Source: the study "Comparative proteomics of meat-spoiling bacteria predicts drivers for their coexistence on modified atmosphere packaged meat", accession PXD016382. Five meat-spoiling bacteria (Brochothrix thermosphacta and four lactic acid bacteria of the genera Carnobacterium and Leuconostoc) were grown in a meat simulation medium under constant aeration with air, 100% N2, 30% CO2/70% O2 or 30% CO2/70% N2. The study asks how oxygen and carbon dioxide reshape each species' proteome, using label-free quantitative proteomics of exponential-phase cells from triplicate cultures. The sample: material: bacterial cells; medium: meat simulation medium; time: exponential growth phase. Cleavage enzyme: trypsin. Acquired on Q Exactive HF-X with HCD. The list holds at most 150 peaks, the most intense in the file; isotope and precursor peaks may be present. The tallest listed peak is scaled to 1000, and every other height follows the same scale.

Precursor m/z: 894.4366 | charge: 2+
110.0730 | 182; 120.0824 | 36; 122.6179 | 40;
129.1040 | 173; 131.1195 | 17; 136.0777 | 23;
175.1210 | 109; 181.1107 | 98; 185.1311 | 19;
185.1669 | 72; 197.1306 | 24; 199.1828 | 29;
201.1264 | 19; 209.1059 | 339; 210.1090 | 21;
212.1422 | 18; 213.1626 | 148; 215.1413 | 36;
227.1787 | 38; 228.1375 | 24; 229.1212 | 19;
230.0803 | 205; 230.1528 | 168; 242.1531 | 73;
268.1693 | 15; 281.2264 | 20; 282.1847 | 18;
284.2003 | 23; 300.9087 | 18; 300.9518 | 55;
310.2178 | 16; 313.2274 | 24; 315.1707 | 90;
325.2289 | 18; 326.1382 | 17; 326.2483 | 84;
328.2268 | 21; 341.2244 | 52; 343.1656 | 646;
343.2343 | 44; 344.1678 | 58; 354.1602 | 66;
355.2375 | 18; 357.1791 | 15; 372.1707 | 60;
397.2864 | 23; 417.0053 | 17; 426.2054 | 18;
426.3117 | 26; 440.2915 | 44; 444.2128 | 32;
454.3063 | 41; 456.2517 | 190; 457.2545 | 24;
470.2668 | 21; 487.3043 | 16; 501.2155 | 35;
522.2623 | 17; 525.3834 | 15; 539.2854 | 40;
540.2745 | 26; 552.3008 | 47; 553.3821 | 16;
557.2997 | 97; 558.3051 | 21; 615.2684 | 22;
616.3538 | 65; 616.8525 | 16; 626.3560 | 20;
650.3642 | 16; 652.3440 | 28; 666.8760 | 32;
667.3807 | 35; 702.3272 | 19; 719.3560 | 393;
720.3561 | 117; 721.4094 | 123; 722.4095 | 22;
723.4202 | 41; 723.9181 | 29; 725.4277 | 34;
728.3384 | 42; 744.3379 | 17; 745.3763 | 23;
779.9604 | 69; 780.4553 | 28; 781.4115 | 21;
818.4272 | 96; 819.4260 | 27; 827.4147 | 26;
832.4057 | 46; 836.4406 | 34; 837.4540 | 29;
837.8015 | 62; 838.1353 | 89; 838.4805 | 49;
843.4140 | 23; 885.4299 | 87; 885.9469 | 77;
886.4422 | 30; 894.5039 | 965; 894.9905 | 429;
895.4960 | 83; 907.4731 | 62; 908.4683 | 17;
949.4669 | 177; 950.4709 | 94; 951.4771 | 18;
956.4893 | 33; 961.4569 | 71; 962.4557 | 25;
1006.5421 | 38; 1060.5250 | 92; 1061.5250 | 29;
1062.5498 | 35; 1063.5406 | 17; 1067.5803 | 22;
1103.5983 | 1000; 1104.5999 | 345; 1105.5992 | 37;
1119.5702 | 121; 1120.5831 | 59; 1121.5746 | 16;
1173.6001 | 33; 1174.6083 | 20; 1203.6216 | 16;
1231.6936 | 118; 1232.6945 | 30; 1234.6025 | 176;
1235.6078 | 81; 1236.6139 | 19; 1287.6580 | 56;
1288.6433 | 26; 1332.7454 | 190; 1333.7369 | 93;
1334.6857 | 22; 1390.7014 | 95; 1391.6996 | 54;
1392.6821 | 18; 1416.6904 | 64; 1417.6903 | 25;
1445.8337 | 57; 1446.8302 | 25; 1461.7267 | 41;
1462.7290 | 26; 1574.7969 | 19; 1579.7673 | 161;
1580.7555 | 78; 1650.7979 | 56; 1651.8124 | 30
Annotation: imm. H 110.0730 | imm. F 120.0824 | imm. Y 136.0777 | y1 175.1210 | a2 181.1107 | b2 209.1059 | b2 iso1 210.1090 | b3-H2O 354.1602 | internal-ENL 357.1791 | b3 372.1707 | internal-ENLV 456.2517 | internal-ENLV iso1 457.2545 | b4 501.2155 | b5 615.2684 | b6 728.3384 | y5 745.3763 | b7 827.4147 | y6 832.4057 | precursor-H2O^2 885.4299 | y7 961.4569 | y7 iso1 962.4557 | y8 1060.5250 | y8 iso1 1061.5250 | y9 1173.6001 | y9 iso1 1174.6083 | y10 1287.6580 | y11 1416.6904 | y11 iso1 1417.6903 | y12 1579.7673 | y13 1650.7979 | y13 iso1 1651.8124
Plausible peptides:
1. HAYENLVESFFFER 99%
Molecular formula: C84H114N20O24; Calculated mass: 1786.8315 Da; Share of listed intensity explained: 19%; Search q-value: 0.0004; Termini: one end was not made by the enzyme